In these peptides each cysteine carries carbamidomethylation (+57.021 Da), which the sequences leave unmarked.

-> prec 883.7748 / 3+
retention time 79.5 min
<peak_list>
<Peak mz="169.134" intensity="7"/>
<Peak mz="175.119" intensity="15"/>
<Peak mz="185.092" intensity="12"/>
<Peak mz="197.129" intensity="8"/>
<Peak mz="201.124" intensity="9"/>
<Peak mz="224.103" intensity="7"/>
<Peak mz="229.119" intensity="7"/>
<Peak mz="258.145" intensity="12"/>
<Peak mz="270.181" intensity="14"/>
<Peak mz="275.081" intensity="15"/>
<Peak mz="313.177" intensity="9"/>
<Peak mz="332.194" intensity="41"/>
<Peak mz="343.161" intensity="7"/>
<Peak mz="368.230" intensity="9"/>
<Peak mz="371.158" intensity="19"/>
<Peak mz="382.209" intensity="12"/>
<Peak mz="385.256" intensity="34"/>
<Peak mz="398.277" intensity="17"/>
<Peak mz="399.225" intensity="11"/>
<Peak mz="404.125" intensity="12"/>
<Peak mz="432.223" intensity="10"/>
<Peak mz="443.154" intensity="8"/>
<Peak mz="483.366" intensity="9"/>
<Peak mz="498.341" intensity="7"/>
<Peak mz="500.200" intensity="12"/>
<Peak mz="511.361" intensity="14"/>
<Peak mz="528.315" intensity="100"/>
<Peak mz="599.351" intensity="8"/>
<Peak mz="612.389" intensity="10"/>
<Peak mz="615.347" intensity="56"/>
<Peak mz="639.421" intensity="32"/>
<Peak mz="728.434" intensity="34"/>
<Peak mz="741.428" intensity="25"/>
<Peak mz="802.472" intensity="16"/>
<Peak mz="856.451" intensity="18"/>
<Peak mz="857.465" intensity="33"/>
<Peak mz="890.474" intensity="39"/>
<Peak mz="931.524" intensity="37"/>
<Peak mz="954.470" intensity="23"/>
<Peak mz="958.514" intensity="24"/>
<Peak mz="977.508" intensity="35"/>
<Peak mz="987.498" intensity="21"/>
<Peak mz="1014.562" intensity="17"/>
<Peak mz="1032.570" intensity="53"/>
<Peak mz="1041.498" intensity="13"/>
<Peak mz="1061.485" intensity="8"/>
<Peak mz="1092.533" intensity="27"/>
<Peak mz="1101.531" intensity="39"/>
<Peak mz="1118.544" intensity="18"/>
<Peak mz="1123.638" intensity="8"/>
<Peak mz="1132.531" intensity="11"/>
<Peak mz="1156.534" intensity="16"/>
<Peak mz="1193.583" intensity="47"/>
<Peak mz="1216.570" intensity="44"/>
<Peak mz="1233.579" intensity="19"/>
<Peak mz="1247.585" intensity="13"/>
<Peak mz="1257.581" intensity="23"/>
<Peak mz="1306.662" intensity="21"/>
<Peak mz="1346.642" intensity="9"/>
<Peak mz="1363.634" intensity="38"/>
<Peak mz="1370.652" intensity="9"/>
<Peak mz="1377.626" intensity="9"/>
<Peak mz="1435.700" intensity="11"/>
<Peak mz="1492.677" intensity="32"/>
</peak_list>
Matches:
1) KGLVIGAYETPSGEECTELSPVGQK, probability 99%
Molecular formula: C114H185N29O41S
Precursor error: +0.8 ppm
Backbone bonds with an ion: 14 of 24
Peptide ends: one end was not made by the enzyme
Assigned peaks: {"y5": 528.315, "y6": 615.347, "b10": 1032.570, "y3": 332.194, "y10-NH3": 1101.531, "b9": 931.524, "y7": 728.434, "y8": 857.465, "b7": 639.421, "y9": 958.514, "internal-PSGE": 371.158, "y10": 1118.544, "b10-H2O": 1014.562, "b4": 398.277, "b8": 802.472, "b5": 511.361, "internal-GLV": 270.181, "y11": 1247.585, "internal-PVGQ": 382.209, "internal-PSGEE": 500.200, "internal-PS": 185.092, "y2-NH3": 258.145, "a5": 483.366, "internal-LS": 201.124, "internal-PV": 197.129, "b20++": 1061.485, "internal-TPSG": 343.161, "internal-PV-CO": 169.134}

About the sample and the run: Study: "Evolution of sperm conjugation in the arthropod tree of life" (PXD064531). Recorded for this sample: organism: Cuerna striata; material: spermatostyles (pooled from several males); extract: SDS-PAGE gel slice, in-gel tryptic digest; fraction: gel slice 3. Digestion: trypsin. Instrument | Orbitrap Fusion Lumos.